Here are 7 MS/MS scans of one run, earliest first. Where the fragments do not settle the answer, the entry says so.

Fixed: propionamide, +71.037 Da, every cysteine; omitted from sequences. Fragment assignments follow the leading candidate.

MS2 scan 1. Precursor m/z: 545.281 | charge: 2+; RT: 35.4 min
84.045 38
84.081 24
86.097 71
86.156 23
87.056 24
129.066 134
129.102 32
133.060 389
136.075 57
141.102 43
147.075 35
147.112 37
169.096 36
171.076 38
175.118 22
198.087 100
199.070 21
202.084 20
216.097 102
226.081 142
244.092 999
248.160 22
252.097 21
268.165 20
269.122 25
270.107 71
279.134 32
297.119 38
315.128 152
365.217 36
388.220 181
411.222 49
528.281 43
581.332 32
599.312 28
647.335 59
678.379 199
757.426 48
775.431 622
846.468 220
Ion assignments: 147.112: y1 +K, 248.160: y2 +T, 411.222: y3 +Y, 581.332: y5 +GL, 678.379: y6 +P, 775.431: y7 +P, 388.220: y7 2+, 846.468: y8 +A, 244.092: b2 +N[Deamidated]Q, 315.128: b3 +A, 129.102: y1-H2O, 757.426: y7-H2O, 226.081: b2-H2O, 297.119: b3-H2O, 216.097: a2, 141.102: internal AP-CO, 169.096: internal AP, 268.165: internal PGL, 365.217: internal PPGL, 528.281: internal PPGLY, 84.045: Q-NH3 immonium, 84.081: K-NH3 immonium, 86.097: L/I immonium, 136.075: Y immonium
Call: N[Deamidated]QAPPGLYTK, probability 75%; alternatively NQ[Deamidated]APPGLYTK, probability 25%
Positional isomers that this scan does not fully resolve.
Source protein: Argininosuccinate synthase (ASS1, P14568)
Protein positions: 200-209

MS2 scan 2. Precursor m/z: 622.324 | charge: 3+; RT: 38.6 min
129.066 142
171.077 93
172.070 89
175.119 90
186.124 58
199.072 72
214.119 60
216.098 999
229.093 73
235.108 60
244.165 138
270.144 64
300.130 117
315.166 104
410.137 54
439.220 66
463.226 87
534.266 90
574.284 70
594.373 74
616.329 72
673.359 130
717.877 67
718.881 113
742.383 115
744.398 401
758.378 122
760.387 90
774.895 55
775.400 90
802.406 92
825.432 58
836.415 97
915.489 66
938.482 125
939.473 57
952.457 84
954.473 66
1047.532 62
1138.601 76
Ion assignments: 175.119: y1 +R, 463.226: y5, 534.266: y6 +A, 744.398: y8 +PL, 954.473: y10 +GH[Oxidation], 1138.601: y12 +AL, 718.881: y16 2+, 825.432: y18 2+ +VN, 216.098: b2 +TN, 315.166: b3 +V, 802.406: b18 2+, 199.072: b2-NH3, 616.329: precursor-H2O 3+, 129.066: internal GA, 172.070: internal NG, 186.124: internal NV-CO, 214.119: internal NV, 229.093: internal NGG, 300.130: internal NGGA
Call: TNVNGGAIALGH[Oxidation]PLAGSGSR, probability 60%; alternatively something else, probability 40%

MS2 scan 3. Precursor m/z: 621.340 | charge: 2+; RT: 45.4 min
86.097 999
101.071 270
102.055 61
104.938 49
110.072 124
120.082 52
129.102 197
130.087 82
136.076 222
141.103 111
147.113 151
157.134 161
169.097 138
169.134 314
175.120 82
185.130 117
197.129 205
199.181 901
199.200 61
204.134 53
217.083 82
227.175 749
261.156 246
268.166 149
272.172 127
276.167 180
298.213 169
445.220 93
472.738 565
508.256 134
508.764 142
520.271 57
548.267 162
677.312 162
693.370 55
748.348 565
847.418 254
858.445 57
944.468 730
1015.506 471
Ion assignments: 175.120: y1 +R, 276.167: y2 +T, 548.267: y4 +E[Methyl]E, 677.312: y5 +E, 748.348: y6 +A, 847.418: y7 +V, 944.468: y8 +P, 472.738: y8 2+, 1015.506: y9 +A, 508.256: y9 2+, 227.175: b2 +LI, 298.213: b3 +A, 199.181: a2, 141.103: internal AP-CO, 157.134: internal IA-CO, 169.097: internal AP, 169.134: internal PV-CO, 185.130: internal IA, 197.129: internal PV, 268.166: internal APV, 86.097: L/I immonium, 102.055: E immonium
Call: LIAPVAEE[Methyl]ETR, probability 45%; alternatively LIAPVAEEE[Methyl]TR, probability 45%
Positional isomers that this scan does not fully resolve.
Source protein: L-lactate dehydrogenase B chain (LDHB, Q5E9B1)
Protein positions: 8-18

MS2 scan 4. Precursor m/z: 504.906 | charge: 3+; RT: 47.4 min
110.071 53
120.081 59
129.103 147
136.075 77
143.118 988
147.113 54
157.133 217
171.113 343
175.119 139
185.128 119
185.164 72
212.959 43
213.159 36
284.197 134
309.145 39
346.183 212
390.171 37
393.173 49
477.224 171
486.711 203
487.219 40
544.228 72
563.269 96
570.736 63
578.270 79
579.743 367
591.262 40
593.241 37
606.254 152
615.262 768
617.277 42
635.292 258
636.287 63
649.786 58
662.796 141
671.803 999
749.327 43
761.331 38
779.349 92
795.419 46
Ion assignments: 175.119: y1 +R, 346.183: y3 +GN, 477.224: y4 +M, 578.270: y5 +T, 635.292: y6 +G, 544.228: y10 2+, 579.743: y11 2+ +A, 615.262: y12 2+ +A, 671.803: y13 2+ +L, 171.113: b2 +GI, 284.197: b3 +L, 779.349: b8, 617.277: y6-H2O, 309.145: y6-H2O 2+, 570.736: y11-H2O 2+, 606.254: y12-H2O 2+, 662.796: y13-H2O 2+, 143.118: a2, 157.133: internal LA-CO, 185.128: internal LA, 393.173: internal LAAD[Cation:Na]
Call: GILAADESVGTMGNR, carrying a sodium ion in place of a proton (+21.982 Da) at an undetermined site, probability 90%
Source protein: Fructose-bisphosphate aldolase B (ALDOB, Q3T0S5)
Protein positions: 29-43

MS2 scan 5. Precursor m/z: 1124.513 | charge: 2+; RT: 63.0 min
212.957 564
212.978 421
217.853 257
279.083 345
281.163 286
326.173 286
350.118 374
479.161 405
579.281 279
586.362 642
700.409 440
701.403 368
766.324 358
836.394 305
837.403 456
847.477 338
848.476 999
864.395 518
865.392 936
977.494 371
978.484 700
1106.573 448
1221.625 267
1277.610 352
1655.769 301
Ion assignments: 579.281: y5, 1277.610: y12, 1655.769: y15 +YTN, 279.083: b2 +MM[Oxidation], 350.118: b3 +A, 479.161: b4 +E
Call: MM[Oxidation]AEIYTNGPISCGIMATEK selected as M+1, probability 50%; alternatively M[Oxidation]MAEIYTNGPISCGIMATEK selected as M+1, probability 40%
Positional isomers that this scan does not fully resolve.
Source protein: Cathepsin Z (CTSZ, P05689)
Protein positions: 203-222

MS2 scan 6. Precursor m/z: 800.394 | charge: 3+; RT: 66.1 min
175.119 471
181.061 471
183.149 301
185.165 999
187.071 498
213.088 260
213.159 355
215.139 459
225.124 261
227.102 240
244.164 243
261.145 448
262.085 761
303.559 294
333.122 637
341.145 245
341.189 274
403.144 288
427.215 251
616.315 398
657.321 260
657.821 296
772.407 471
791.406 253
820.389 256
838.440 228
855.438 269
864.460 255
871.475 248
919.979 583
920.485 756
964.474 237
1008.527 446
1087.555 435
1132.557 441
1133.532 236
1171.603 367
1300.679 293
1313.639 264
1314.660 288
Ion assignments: 341.189: y3 +HGK, 772.407: y7, 871.475: y8 +V, 1132.557: y10 +SC, 262.085: b2 +NM[Oxidation], 333.122: b3 +A, 616.315: b6 +IGI
Call: NM[Oxidation]AIGIDLGTTYSCVGVFQHGK selected as M+1, probability 90%
Molecular formula: C104H164N28O33S2
Calculated mass: 2397.1457 Da
Explained intensity: 21%
Residues whose order the peaks leave open: N1-M2, I4-I6, D7-Y12, S13-C14, G16-Q19, H20-K22

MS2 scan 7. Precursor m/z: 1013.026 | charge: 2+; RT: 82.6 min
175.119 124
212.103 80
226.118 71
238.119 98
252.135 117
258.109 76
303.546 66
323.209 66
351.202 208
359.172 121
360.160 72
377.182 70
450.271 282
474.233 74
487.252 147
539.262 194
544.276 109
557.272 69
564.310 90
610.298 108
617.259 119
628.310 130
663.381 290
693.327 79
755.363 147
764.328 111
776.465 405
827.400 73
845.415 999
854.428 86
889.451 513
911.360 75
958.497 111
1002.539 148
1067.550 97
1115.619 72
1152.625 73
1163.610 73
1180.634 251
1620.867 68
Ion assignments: 487.252: y6, 544.276: y7 +G, 845.415: y10 +PGF, 958.497: y11 +I, 1620.867: y18, 258.109: b3 +EAG, 755.363: b8, 854.428: b9 +V, 1067.550: b11 +NV, 1180.634: b12 +I, 827.400: y10-H2O, 1163.610: b12-NH3, 252.135: internal PPG, 351.202: internal PPGV, 359.172: internal PGFG, 450.271: internal PPGVV, 557.272: internal PGFGPT, 564.310: internal PPGVVN
Call: EAGFPPGVVNVIPGFGPTAGAA, probability 90%
Molecular formula: C94H141N23O27
Calculated mass: 2024.0367 Da
Explained intensity: 51%
Source protein: Aldehyde dehydrogenase, mitochondrial (ALDH2, P20000)
Protein positions: 230-251
Termini: one end was not made by the enzyme
Residues whose order the peaks leave open: E1-G3, P5-V8, N10-V11, P13-F15, P17-A22

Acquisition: The sample originates from Bos taurus. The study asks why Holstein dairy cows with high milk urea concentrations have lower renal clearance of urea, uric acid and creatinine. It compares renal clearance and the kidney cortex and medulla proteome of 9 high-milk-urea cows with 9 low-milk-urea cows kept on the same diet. Recorded for this sample: strain: German Holstein; material: kidney cortex and medulla; medium: total mixed ration, 15% crude protein. The protease here was trypsin. Mass spectrometer: Q Exactive HF.